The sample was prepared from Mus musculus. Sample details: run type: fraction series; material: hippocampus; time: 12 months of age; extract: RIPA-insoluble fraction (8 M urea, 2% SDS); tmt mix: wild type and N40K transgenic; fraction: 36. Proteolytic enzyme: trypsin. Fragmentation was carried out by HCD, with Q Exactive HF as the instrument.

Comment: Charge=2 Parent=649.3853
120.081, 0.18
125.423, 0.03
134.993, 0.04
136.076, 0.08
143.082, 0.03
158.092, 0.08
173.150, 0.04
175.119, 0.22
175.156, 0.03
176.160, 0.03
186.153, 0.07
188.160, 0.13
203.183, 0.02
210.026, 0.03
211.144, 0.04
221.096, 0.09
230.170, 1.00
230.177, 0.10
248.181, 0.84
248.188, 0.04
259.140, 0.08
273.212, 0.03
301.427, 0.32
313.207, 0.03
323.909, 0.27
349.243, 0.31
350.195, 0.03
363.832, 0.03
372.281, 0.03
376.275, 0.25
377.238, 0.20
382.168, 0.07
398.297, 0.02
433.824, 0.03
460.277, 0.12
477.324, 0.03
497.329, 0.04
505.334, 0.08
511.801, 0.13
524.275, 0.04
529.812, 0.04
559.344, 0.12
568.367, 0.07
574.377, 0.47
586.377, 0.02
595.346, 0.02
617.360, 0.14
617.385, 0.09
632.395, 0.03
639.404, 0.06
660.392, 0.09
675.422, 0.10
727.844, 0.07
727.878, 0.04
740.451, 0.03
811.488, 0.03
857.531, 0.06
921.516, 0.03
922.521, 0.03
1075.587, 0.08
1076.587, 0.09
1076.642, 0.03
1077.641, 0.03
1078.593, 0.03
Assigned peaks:
| m/z | ion |
|---|---|
| 376.275 | y1 +K[TMT6plex] |
| 477.324 | y2 +T |
| 574.377 | y3 +P |
| 675.422 | y4 +T |
| 921.516 | y6 +M[Oxidation]V |
| 377.238 | b1 +[TMT6plex]-F |
| 524.275 | b2 +M[Oxidation] |
| 857.531 | y6-CH4SO |
| 460.277 | b2-CH4SO |
| 559.344 | b3-CH4SO |
| 660.392 | b4-CH4SO |
| 349.243 | a1 |
| 595.346 | a3 |
| 617.385 | prec-CH4SO++ |
| 120.081 | immonium F |
| 230.170 | tag ion |
| 922.521 | y6 isotope |
Match: [TMT6plex]-FM[Oxidation]VTPTK[TMT6plex]
Probability: 99%
Matched intensity: 44%; Precursor neutral mass: 1296.756 Da